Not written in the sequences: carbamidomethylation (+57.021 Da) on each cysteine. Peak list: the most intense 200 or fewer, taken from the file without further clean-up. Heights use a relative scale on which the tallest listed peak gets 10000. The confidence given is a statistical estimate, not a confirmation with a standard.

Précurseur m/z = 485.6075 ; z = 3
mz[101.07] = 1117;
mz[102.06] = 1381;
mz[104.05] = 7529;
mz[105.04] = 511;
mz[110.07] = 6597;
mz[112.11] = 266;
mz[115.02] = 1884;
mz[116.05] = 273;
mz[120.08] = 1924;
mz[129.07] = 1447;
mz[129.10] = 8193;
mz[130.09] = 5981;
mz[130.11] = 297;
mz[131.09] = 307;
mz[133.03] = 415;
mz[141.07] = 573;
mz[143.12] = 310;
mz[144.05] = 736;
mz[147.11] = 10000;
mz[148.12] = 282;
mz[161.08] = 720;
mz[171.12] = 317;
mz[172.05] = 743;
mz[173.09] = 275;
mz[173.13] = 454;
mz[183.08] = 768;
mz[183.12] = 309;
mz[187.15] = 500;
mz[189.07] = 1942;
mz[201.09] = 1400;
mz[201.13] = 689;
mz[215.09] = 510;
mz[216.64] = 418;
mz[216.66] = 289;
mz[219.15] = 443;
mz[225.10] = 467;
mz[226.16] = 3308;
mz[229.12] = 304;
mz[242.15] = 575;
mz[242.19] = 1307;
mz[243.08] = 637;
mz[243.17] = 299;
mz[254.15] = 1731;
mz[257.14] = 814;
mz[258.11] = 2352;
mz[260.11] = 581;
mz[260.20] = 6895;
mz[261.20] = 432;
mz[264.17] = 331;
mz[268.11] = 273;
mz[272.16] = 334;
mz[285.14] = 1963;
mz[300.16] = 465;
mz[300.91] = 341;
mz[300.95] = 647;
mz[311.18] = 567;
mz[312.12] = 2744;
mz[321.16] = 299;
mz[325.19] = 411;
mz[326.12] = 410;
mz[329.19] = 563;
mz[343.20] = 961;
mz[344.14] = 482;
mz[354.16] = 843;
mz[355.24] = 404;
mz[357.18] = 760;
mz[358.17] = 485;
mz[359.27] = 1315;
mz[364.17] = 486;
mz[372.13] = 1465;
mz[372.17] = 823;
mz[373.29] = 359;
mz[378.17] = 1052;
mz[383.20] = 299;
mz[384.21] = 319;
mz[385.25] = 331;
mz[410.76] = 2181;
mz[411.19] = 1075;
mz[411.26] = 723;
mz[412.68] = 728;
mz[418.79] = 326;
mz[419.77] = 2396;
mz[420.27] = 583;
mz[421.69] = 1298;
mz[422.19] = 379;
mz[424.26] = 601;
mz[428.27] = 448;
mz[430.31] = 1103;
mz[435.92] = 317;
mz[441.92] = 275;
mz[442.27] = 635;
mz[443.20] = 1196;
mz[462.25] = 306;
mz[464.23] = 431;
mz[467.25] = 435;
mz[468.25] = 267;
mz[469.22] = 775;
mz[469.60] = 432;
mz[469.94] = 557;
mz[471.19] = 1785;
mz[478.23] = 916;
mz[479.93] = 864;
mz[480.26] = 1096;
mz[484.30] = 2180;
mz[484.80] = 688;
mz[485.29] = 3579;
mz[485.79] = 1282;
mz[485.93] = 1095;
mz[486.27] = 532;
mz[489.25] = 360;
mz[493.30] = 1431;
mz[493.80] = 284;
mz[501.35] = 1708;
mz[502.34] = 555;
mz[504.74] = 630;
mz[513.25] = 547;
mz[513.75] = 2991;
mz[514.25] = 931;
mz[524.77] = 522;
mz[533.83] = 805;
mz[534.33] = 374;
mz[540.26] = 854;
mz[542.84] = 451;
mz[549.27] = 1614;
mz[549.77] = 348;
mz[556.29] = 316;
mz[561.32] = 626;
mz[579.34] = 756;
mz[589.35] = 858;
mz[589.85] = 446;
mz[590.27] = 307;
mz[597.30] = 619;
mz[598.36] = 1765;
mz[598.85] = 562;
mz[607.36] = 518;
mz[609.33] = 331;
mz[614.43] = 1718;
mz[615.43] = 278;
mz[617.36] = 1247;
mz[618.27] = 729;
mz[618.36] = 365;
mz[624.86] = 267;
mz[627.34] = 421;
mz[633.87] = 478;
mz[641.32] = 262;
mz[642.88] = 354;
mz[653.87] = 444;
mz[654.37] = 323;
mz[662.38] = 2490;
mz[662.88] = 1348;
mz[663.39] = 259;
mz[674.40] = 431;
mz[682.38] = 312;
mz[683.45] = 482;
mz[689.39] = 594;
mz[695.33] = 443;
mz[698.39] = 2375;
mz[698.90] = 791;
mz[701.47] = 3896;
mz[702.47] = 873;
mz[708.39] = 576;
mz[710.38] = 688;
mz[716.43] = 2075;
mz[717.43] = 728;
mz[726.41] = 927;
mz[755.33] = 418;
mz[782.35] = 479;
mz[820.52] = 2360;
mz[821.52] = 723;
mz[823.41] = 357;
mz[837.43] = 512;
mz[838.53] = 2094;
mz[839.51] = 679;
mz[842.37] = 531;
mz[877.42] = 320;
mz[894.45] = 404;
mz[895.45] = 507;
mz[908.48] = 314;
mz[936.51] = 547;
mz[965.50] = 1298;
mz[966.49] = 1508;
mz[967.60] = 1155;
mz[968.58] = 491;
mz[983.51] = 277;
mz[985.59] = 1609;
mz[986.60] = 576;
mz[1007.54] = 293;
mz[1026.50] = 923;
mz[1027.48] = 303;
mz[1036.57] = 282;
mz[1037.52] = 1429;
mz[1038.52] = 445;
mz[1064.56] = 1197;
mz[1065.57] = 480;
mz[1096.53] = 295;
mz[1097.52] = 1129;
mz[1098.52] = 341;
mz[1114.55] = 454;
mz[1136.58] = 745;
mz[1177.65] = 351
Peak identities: 101.07 int(GA-CO), 104.05 imm. M, 110.07 imm. H, 120.08 imm. F, 129.07 int(GA), 129.10 y1-H2O+, 130.09 y1-NH3+, 130.11 y1-H2O+ isotope, 131.09 y1-NH3+ isotope, 143.12 int(AV-CO), 147.11 y1+, 148.12 y1+ isotope, 161.08 a2+, 171.12 int(AV), 173.13 int(SL-CO), 183.08 int(AE(-h2o)), 183.12 int(SL-H2O), 189.07 b2+, 201.13 int(SL), 225.10 int(HS), 242.15 int(AAV), 242.19 y2-H2O+, 243.17 y2-NH3+, 254.15 int(SLA-H2O), 257.14 int(FH-CO), 260.11 b3+, 260.20 y2+, 261.20 y2+ isotope, 272.16 int(SLA), 285.14 int(FH), 343.20 int(SLAA), 354.16 int(FHS-H2O), 355.24 int(LAAV), 359.27 y3+, 372.17 int(FHS), 384.21 int(VFH), 410.76 y8-H2O++, 411.26 y8-H2O++ isotope, 419.77 y8++, 420.27 y8++ isotope, 430.31 y4+, 441.92 y13+++, 479.93 precursor-NH3+++, 480.26 precursor-NH3+++ isotope, 493.30 y9++, 493.80 y9++ isotope, 501.35 y5+, 513.25 b10++, 533.83 y10-H2O++, 534.33 y10-H2O++ isotope, 542.84 y10++, 589.35 y11-H2O++, 589.85 y11-H2O++ isotope, 598.36 y11++, 598.85 y11++ isotope, 614.43 y6+, 624.86 y12-H2O++, 633.87 y12++, 653.87 y13-NH3++, 654.37 y13-NH3++ isotope, 662.38 y13++, 662.88 y13++ isotope, 663.39 y13++ 2nd isotope, 683.45 y7-H2O+, 701.47 y7+, 702.47 y7+ isotope, 820.52 y8-H2O+, 821.52 y8-H2O+ isotope, 838.53 y8+, 968.58 y9-NH3+, 985.59 y9+, 986.60 y9+ isotope, 1096.53 b11+
Rank 1: MGAE(-h2o)VFHSLAAVLK (medium)
Neutral mass: 1453.801 Da

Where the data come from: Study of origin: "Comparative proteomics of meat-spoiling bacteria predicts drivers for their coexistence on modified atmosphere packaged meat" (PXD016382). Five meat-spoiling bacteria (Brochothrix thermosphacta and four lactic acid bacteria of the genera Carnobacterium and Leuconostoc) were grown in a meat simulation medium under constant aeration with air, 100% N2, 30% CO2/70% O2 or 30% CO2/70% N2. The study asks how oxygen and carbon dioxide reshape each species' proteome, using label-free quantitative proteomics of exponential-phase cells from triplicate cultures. The digesting enzyme was trypsin. Instrument and fragmentation method: Q Exactive HF-X, HCD.